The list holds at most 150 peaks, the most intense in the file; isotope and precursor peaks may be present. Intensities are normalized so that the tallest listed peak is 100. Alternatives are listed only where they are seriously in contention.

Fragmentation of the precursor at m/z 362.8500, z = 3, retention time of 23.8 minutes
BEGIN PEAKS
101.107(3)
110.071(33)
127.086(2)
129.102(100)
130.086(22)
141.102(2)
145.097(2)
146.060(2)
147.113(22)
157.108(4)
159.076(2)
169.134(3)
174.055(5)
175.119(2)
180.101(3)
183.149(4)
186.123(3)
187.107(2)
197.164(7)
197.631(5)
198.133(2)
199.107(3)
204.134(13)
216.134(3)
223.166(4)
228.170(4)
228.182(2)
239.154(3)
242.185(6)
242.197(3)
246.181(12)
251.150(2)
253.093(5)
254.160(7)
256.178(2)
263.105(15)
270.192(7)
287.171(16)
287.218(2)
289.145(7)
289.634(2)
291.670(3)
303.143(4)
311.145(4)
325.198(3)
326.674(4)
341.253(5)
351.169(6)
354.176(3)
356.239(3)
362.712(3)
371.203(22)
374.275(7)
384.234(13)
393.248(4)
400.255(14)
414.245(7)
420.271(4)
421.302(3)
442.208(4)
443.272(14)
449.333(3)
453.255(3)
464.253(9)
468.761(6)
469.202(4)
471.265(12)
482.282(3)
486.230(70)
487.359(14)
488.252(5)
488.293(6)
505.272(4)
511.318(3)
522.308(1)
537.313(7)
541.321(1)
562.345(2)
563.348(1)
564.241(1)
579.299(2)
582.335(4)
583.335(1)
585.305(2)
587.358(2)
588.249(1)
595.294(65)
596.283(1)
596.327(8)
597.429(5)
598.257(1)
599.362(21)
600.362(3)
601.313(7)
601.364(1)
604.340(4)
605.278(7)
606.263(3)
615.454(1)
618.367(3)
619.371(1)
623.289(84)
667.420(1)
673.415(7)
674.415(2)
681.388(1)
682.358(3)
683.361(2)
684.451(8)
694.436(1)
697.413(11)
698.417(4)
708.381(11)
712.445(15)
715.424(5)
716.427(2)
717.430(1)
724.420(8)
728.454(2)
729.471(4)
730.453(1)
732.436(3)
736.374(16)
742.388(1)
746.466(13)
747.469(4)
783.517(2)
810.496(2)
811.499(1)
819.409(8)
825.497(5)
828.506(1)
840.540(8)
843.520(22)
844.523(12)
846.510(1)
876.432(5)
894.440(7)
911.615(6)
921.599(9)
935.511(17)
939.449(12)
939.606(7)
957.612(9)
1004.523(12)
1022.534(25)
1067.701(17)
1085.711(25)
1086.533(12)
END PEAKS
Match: RVDDHLM[Oxidation]GK, confident, 99%
Modified residues: oxidation on M7
Molecular formula: C44H75N15O15S
Monoisotopic mass: 1085.5288 Da
Precursor mass error: -0.6 ppm
Cleavages seen: 7 of 8
Precursor neutral mass: 1085.528 Da
Order not fixed by the main ion series: R1-V2
Ion assignments:
* 101.107 = immonium K
* 110.071 = immonium H
* 129.102 = y1-H2O
* 130.086 = y1-NH3
* 147.113 = y1
* 186.123 = y2-H2O
* 187.107 = y2-NH3
* 204.134 = y2
* 228.182 = a2
* 256.178 = b2
* 287.171 = y3-CH4SO
* 303.143 = b5-H2O++
* 351.169 = y3
* 354.176 = b3-NH3
* 371.203 = b3
* 400.255 = y4-CH4SO
* 442.208 = b7++
* 464.253 = y4
* 469.202 = b4-NH3
* 486.230 = b4
* 537.313 = y5-CH4SO
* 595.294 = a5
* 601.313 = y5
* 605.278 = b5-H2O
* 606.263 = b5-NH3
* 623.289 = b5
* 708.381 = a6
* 736.374 = b6
* 819.409 = b7-CH4SO
* 876.432 = b8-CH4SO
* 1086.533 = precursor

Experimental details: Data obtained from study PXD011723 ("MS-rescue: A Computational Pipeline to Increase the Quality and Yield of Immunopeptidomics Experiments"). Material from Homo sapiens was analysed. Which protease was used? None; the peptides were measured undigested. These spectra were measured on Orbitrap Fusion Lumos.